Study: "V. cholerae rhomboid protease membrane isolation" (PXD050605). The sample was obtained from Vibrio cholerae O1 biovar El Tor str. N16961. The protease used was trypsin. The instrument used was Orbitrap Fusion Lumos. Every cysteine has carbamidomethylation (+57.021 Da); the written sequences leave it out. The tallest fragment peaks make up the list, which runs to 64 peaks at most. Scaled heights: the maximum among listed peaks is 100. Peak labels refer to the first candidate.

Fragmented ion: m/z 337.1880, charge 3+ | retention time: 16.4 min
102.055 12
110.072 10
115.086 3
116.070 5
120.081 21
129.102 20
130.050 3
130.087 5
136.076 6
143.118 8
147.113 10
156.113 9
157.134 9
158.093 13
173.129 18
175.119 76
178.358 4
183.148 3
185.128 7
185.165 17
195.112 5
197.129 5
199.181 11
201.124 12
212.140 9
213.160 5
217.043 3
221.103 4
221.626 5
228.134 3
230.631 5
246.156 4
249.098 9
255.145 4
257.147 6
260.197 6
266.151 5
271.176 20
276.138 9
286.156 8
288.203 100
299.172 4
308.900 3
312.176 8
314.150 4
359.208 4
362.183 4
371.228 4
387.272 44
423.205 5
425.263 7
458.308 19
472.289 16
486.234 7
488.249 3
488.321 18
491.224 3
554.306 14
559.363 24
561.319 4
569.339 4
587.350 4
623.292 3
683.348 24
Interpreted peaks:
  288.203 y2
  175.119 y1
  387.272 y3
  120.081 F immonium
  271.176 y2-NH3
  458.308 y4
  185.165 int(VL-CO)
  158.093 y1-NH3
  102.055 E immonium
  212.140 b2-CH4SO
  276.138 b2
  213.160 int(VL)
  423.205 b3
  587.350 y5
  359.208 b3-CH4SO
  569.339 y5-H2O
  623.292 b5
  488.249 b4-CH4SO
Hits:
  M[+15.9949]KFEAVLR | high, 99%
Mods: oxidation on M1 | Molecular formula: C45H76N12O12S | Calculated monoisotopic mass: 1008.5426 Da | Error: -0.5 ppm | Matched intensity: 50% | Backbone bonds with an ion: 6 of 7 | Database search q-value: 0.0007 | Taxon: Vibrio cholerae | Precursor neutral mass: 1008.542 Da | Stretches of unproven order: M1-K2